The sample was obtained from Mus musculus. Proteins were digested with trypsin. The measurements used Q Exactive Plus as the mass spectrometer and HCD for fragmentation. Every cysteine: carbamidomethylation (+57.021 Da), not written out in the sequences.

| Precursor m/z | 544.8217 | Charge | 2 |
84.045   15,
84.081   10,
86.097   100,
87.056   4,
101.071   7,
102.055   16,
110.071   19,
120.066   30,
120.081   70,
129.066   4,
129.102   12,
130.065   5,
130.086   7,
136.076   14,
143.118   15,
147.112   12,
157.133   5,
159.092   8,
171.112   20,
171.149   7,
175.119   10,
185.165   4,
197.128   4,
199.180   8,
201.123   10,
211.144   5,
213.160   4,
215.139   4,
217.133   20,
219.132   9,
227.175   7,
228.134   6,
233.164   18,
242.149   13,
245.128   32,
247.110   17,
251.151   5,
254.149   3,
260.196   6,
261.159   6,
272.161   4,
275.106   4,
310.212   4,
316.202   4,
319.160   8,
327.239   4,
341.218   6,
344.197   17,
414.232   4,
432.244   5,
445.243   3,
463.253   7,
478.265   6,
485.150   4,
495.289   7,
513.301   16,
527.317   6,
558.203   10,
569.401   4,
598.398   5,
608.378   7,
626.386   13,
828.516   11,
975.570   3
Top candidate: VAALTGLPFVT
Certainty: 0.99
Explained intensity: 58%
Cleavages seen: 6 of 10
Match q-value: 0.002
Protein: Fumarate hydratase, mitochondrial (Fh, P97807)
Taxon: Mus musculus
Order not fixed by the main ion series: V1-A2, L4-G6, P8-F9
Ion assignments:
84.045   15 "?",
84.081   10 "?",
86.097   100 "imm(L/I)",
87.056   4 "?",
101.071   7 "?",
102.055   16 "y1-H2O",
110.071   19 "?",
120.066   30 "y1",
120.081   70 "imm(F)",
129.066   4 "?",
129.102   12 "?",
130.065   5 "?",
130.086   7 "?",
136.076   14 "?",
143.118   15 "a2",
147.112   12 "?",
157.133   5 "?",
159.092   8 "?",
171.112   20 "b2",
171.149   7 "?",
175.119   10 "?",
185.165   4 "?",
197.128   4 "int(LT-H2O)",
199.180   8 "?",
201.123   10 "y2-H2O",
211.144   5 "int(LP)",
213.160   4 "?",
215.139   4 "int(LT)",
217.133   20 "int(PF-CO)",
219.132   9 "y2",
227.175   7 "?",
228.134   6 "?",
233.164   18 "?",
242.149   13 "b3",
245.128   32 "int(PF)",
247.110   17 "?",
251.151   5 "?",
254.149   3 "int(LTG-H2O)",
260.196   6 "?",
261.159   6 "?",
272.161   4 "int(LTG)",
275.106   4 "?",
310.212   4 "?",
316.202   4 "?",
319.160   8 "?",
327.239   4 "?",
341.218   6 "?",
344.197   17 "int(PFV)",
414.232   4 "?",
432.244   5 "?",
445.243   3 "y4-H2O",
463.253   7 "y4",
478.265   6 "?",
485.150   4 "?",
495.289   7 "b6-H2O",
513.301   16 "b6",
527.317   6 "?",
558.203   10 "?",
569.401   4 "?",
598.398   5 "?",
608.378   7 "b7-H2O",
626.386   13 "b7",
828.516   11 "?",
975.570   3 "?"